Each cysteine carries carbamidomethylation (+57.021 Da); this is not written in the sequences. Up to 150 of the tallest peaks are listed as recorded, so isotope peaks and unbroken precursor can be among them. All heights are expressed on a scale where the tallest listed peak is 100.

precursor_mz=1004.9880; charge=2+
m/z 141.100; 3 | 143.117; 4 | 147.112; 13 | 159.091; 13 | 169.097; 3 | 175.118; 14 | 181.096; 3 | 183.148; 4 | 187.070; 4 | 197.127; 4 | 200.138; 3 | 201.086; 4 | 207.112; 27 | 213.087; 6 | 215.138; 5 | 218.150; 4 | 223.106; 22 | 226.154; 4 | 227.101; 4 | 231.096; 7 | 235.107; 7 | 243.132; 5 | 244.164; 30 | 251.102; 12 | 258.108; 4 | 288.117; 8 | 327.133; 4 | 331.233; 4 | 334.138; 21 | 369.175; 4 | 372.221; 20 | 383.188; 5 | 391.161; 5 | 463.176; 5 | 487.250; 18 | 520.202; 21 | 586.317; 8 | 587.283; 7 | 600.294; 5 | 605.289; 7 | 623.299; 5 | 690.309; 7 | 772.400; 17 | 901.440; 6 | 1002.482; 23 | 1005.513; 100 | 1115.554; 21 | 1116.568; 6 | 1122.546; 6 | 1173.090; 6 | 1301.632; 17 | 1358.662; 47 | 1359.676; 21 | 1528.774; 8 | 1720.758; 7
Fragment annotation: y1 +K (147.112); y2 +P (244.164); y4 +GA (372.221); y5 +D (487.250); y6 +V (586.317); y7 +W (772.400); y8 +E (901.440); y9 +T (1002.482); y10 +L (1115.554); y11 +W (1301.632); y12 +G (1358.662); y14 +GI (1528.774); b2 +SY (251.102); y2-H2O (226.154); b3-H2O (334.138); b4-H2O (463.176); b5-H2O (520.202); b7-H2O (690.309); a2 (223.106); internal AP-CO (141.100); internal AP (169.097); internal EG (187.070); internal LT-H2O (197.127); internal TE-H2O (213.087); internal LT (215.138); internal TE (231.096); internal TEG (288.117); W immonium (159.091); y12 M+1 (1359.676)
Putative peptide: SYTEGIGWLTEWVDGAPK
Match confidence: near certain
PTMs: none; Molecular formula: C93H133N21O29; Calculated monoisotopic mass: 2007.9578 Da; Organism: Phaeocystis antarctica; Measured neutral mass: 2007.961 Da; Residues the ladder does not order: S1-Y2, T3-E4, G5-I6, G15-A16

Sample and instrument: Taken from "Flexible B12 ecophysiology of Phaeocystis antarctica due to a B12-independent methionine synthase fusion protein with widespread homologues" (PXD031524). The sample comes from Phaeocystis antarctica. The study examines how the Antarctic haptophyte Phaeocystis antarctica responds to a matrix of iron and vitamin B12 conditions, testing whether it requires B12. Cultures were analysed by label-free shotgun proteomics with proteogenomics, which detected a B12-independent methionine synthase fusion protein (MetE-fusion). Cleavage enzyme: trypsin. Instrument = Q Exactive.